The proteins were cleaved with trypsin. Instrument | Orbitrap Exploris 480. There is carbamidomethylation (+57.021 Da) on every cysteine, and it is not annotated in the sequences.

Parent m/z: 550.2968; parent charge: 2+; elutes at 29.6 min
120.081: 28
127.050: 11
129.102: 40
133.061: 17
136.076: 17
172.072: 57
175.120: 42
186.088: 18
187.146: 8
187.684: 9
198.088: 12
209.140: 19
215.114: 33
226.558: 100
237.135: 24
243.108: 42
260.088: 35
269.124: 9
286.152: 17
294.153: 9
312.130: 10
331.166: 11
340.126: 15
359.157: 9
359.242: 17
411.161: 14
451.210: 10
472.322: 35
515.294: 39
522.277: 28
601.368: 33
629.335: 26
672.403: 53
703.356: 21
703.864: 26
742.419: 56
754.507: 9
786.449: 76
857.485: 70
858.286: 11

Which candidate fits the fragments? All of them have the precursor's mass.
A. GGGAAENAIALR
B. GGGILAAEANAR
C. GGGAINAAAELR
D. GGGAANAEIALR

Candidate D. Number of matched b and y ions: 7 for A, 2 for B, 4 for C and 9 for D.

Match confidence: firm
Labelled peaks: y7 786.45, y8 857.49, b3 172.07, y6 672.40, y1 175.12, b4 243.11, y4 472.32, y5 601.37, a4 215.11, int GGA 186.09, y3 359.24, b6-NH3 411.16
Looks chimeric with: SDGVLNPSGVR, charge 2, m/z 550.79; its peaks: b3 260.09, b4 359.16, y5 515.29, y6 629.34, y7 742.42